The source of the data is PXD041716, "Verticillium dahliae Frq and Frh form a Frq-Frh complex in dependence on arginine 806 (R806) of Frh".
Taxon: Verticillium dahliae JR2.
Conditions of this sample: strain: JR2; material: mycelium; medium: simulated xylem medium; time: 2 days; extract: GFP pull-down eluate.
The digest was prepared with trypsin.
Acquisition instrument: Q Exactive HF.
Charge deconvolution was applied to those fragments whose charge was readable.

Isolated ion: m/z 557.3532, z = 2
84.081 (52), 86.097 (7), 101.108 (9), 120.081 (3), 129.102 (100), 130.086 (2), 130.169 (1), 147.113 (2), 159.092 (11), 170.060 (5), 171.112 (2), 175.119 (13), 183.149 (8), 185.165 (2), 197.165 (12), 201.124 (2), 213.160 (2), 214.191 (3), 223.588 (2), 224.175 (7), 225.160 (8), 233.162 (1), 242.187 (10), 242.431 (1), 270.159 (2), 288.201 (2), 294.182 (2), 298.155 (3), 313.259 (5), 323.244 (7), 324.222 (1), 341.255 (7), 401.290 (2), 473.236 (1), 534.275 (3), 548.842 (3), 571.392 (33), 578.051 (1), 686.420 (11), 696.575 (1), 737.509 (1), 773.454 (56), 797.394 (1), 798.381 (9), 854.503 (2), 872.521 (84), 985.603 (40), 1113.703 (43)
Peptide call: KLVSDGLIIR (very high)
PTMs: none
Elemental formula: C50H92N14O14
Monoisotopic mass: 1112.6917 Da
Error: +0.1 ppm
Matched intensity: 69%
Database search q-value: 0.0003
Protein: Ribosomal protein L19 (BJF96_g989, A0A2J8CFP4)
Residues: 57-66
Protein's organism: Verticillium dahliae
Fragment annotation:
imm K-17 84.081
imm L/I 86.097
a1 101.108
int. GL 171.112
y1 175.119
int. LV-28 185.165
int. LV 213.160
a2 214.191
b2-18 224.175
b2-17 225.160
b2 242.187
y2 288.201
a3 313.259
b3-18 323.244
b3 341.255
y3 401.290
parent-17^2+ 548.842
y5 571.392
y6 686.420
y7 773.454
y8-18 854.503
y8 872.521
y9 985.603
parent 1113.703